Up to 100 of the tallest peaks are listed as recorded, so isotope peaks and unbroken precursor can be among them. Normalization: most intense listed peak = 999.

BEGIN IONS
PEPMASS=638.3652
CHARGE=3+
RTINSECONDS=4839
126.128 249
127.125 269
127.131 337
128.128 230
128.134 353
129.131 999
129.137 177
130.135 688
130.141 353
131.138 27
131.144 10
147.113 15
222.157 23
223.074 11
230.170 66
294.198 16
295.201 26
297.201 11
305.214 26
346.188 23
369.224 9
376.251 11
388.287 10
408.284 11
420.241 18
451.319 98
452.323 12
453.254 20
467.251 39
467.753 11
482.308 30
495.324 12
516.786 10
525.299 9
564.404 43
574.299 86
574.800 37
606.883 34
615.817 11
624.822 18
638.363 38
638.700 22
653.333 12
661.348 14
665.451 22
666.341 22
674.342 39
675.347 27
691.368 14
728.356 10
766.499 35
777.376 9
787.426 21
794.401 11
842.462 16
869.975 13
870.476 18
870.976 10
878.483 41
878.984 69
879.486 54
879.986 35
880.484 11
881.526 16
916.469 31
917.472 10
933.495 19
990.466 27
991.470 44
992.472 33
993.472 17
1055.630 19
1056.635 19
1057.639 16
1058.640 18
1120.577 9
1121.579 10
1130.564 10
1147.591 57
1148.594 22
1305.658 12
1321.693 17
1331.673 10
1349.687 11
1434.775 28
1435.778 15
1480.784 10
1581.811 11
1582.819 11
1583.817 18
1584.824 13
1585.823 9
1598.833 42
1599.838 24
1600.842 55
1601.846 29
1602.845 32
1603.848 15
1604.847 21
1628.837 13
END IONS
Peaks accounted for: {"451.319": "y1 +K[TMTpro]", "564.404": "y2 +L", "665.451": "y3 +T", "766.499": "y4 +T", "881.526": "y5 +D", "420.241": "b1 +[TMTpro]-D", "691.368": "b3 +RD", "346.188": "b3^2", "933.495": "b5 +LE", "467.251": "b5^2", "516.786": "b6^2 +V", "1147.591": "b7 +D", "574.299": "b7^2", "624.822": "b8^2 +T", "1349.687": "b9 +T", "674.342": "b3-NH3", "787.426": "b4-NH3", "916.469": "b5-NH3", "1130.564": "b7-NH3", "615.817": "b8-H2O^2", "1331.673": "b9-H2O", "666.341": "b9-H2O^2", "1321.693": "a9", "638.363": "p^3", "305.214": "cleaved tag", "126.128": "tag reporter", "127.125": "tag reporter", "127.131": "tag reporter", "128.128": "tag reporter", "128.134": "tag reporter", "129.131": "tag reporter", "129.137": "tag reporter", "130.135": "tag reporter", "130.141": "tag reporter", "131.138": "tag reporter", "131.144": "tag reporter", "452.323": "y1 M+1", "467.753": "b5^2 M+1", "574.800": "b7^2 M+1", "638.700": "p^3 M+1", "675.347": "b3-NH3 M+1", "917.472": "b5-NH3 M+1", "1148.594": "b7 M+1"}
Assignment: [TMTpro]-DRDLEVDTTLK[TMTpro] - 99%
PTMs: a TMTpro tag on the N-terminus and a TMTpro tag on K11; Monoisotopic mass: 1912.0763 Da; Precursor mass error: -1.3 ppm; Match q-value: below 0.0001; Species: Homo sapiens; Observed mass: 1912.074 Da; Order not fixed by the main ion series: R2-D3, L4-E5

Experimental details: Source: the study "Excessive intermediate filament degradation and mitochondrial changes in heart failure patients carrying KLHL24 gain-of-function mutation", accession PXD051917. Sample organism: Homo sapiens. The sample was digested using trypsin. Fragment spectra were generated by HCD and measured on Orbitrap Exploris 480.